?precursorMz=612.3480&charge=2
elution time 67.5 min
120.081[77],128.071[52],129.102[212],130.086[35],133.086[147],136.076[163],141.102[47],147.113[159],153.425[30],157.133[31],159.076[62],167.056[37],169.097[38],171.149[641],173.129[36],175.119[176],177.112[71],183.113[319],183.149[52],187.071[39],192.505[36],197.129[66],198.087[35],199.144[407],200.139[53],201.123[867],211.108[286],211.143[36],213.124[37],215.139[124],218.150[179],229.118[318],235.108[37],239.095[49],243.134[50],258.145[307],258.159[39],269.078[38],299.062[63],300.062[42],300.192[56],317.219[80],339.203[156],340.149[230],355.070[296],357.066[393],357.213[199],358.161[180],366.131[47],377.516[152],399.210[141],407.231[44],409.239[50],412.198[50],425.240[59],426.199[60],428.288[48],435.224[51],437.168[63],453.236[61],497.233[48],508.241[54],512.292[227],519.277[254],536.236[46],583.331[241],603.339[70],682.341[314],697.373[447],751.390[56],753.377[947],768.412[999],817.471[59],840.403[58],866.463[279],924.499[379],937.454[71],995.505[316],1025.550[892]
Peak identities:
171.149	a2
175.119	y1
199.144	b2
258.145	int(VTG)
300.192	b3
339.203	b4-18
357.213	b4
399.210	y3
512.292	y4
583.331	y5
603.339	precursor-18^2
697.373	y6
751.390	y7-17
768.412	y7
924.499	y9
1025.550	y10
Peptide call: VVTGVANALAH[+15.9949]R [moderate, 75%] or none of these [very low, 25%]
Observed mass: 1222.681 Da

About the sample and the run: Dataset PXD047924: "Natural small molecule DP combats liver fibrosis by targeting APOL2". Sample origin: Homo sapiens. The digesting enzyme was trypsin. Setup: Q Exactive, HCD.